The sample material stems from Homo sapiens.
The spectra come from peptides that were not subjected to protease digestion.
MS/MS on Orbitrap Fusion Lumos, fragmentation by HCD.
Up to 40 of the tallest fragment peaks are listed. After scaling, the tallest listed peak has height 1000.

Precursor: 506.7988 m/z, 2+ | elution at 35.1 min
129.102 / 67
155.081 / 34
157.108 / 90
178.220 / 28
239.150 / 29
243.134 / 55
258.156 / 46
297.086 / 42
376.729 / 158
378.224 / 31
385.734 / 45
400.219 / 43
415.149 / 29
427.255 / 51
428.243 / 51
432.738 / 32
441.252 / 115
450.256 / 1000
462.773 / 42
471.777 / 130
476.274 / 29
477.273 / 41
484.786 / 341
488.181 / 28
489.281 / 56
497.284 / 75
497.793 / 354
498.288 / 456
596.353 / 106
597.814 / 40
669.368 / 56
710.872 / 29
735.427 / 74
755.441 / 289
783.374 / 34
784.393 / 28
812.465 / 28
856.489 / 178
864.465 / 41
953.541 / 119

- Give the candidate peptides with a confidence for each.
  RTPAAVREL
ID confidence: 99%

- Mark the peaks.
  243.134: y2-H2O
258.156: b2
376.729: b7^2
378.224: y7^2
400.219: y3-NH3
432.738: b8-NH3^2
441.252: b8^2
497.284: b5
497.793: parent-H2O^2
498.288: parent-NH3^2
596.353: b6
735.427: b7-NH3
755.441: y7
856.489: y8
864.465: b8-NH3

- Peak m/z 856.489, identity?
  That's y8 at m/z 856.489, in other words the last 8 residues (TPAAVREL), charge 1+.